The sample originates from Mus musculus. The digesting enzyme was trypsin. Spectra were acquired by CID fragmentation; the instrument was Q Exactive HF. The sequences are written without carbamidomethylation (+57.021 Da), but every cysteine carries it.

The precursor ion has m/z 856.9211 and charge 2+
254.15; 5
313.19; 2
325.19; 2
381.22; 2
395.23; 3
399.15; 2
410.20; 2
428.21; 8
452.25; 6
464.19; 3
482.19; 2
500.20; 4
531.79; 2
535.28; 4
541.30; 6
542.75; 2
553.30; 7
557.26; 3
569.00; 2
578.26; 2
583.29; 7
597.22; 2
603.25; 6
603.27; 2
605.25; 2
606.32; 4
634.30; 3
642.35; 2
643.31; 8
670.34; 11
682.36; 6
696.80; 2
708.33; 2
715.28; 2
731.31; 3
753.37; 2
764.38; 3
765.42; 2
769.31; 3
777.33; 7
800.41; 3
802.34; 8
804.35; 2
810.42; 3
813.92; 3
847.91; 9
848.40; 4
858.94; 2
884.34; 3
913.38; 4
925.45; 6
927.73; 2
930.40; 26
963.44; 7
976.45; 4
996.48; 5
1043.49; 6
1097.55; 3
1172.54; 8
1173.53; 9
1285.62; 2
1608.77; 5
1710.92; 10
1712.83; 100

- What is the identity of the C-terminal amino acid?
  The residue is arginine (R).

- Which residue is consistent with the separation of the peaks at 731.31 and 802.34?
  With a residue mass of 71.04, alanine (A) matches the gap of 71.03.

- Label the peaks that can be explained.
    1712.83 parent
  930.40 y7
  670.34 b6
  847.91 parent-H2O++
  1172.54 y9
  643.31 y10++
  802.34 y6
  428.21 b4
  1043.49 y8
  603.25 y4
  541.30 b5
  848.40 parent-NH3++
  913.38 y7-NH3
  764.38 y12++
  731.31 y5
  634.30 y10-H2O++
  765.42 b7-H2O
  410.20 b4-H2O
  642.35 a6
  1285.62 y10
  578.26 y9-NH3++
  313.19 int LQA

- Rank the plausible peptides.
  NALEIELQAQHCMR [99%]